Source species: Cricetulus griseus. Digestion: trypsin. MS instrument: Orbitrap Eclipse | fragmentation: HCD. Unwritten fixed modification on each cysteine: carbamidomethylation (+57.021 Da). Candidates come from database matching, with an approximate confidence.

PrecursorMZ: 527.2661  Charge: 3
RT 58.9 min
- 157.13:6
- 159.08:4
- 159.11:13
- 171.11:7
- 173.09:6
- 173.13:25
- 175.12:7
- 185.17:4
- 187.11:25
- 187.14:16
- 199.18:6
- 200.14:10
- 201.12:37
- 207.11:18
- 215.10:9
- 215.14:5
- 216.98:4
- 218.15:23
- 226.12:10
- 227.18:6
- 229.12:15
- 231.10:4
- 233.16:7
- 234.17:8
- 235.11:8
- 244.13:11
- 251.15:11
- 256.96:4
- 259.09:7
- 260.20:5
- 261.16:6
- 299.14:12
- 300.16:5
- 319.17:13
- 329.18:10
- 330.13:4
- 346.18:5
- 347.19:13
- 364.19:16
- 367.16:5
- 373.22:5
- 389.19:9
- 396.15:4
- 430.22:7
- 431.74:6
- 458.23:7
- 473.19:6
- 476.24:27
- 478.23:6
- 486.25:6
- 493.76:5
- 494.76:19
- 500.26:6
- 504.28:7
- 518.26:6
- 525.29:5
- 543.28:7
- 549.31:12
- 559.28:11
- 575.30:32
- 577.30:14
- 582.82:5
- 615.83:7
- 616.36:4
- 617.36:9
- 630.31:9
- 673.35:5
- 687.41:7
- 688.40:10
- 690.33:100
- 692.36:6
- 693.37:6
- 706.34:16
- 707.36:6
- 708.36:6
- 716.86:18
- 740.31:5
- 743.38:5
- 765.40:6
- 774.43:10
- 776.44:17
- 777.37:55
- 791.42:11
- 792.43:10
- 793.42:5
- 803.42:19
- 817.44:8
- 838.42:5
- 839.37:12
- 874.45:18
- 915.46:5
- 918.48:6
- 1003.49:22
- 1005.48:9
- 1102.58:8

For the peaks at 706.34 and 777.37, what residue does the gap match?
The gap equals 71.03 and corresponds to alanine (A), which has a residue mass of 71.04.

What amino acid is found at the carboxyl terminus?
Lysine, K.

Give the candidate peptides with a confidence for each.
FSDKVEAIDVEEAK
Probability: 99%

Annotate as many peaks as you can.
* 187.11 = internal DV-28
* 200.14 = y(2)-18
* 201.12 = y(2)-17
* 207.11 = a(2)
* 215.10 = internal DV
* 218.15 = y(2)
* 229.12 = internal VE
* 235.11 = b(2)
* 244.13 = internal DK
* 259.09 = internal EE
* 300.16 = internal VEA
* 329.18 = y(3)-18
* 330.13 = internal EEA
* 347.19 = y(3)
* 389.19 = b(7)^2
* 458.23 = y(4)-18
* 473.19 = internal DVEE
* 476.24 = y(4)
* 478.23 = b(4)
* 543.28 = y(10)-17^2
* 559.28 = b(5)-18
* 575.30 = y(5)
* 577.30 = b(5)
* 615.83 = y(11)^2
* 673.35 = y(12)^2
* 690.33 = y(6)
* 706.34 = b(6)
* 708.36 = y(13)-17^2
* 716.86 = y(13)^2
* 777.37 = b(7)
* 803.42 = y(7)
* 874.45 = y(8)
* 1003.49 = y(9)
* 1005.48 = b(9)
* 1102.58 = y(10)

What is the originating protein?
DNA replication licensing factor MCM4 (H671_4g12056, A0A061I3T5), residues 777 to 790 (not unique: other genes encoding it, 1).

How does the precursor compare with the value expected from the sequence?
theoretical_mz=527.2665; error=-0.8 ppm.

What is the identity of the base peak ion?
m/z 690.33, ion y(6), the last 6 residues (DVEEAK), charge 1+.

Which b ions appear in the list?
b2, b4, b5, b6, b7 and b9.